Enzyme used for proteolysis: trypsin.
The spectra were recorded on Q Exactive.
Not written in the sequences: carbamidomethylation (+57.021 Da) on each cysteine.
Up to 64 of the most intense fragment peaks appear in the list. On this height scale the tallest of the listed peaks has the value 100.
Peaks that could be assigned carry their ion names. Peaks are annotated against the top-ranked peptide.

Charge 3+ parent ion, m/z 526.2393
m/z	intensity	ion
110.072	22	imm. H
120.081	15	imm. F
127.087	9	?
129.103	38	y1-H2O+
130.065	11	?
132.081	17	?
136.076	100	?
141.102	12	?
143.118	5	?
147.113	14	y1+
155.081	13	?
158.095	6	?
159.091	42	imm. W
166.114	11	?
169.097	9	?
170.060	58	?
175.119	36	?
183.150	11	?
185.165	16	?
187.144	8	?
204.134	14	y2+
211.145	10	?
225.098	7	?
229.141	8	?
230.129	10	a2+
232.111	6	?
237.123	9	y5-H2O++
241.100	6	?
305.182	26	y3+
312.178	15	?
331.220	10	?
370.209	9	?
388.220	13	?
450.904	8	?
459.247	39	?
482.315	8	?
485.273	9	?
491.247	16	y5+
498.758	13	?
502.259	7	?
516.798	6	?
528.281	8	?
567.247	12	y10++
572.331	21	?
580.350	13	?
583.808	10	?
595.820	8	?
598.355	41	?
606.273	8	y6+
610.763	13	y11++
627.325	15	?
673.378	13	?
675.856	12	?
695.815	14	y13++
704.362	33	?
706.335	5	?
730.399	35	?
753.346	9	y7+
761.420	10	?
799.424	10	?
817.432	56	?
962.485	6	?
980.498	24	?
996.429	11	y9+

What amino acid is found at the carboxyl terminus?
Lysine, K.

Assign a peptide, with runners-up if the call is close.
WAVSHDQFDADTGK (0.99)
Probably co-isolated: KTGTPLYSGTIFHR (3+), giving 175.119: y1+, 312.178: y2+, 388.220: b4+, 459.247: y3+, 485.273: b5+, 572.331: y4+, 598.355: b6+, 673.378: y5+, 730.399: y6+, 761.420: b7+, 817.432: y7+, 980.498: y8+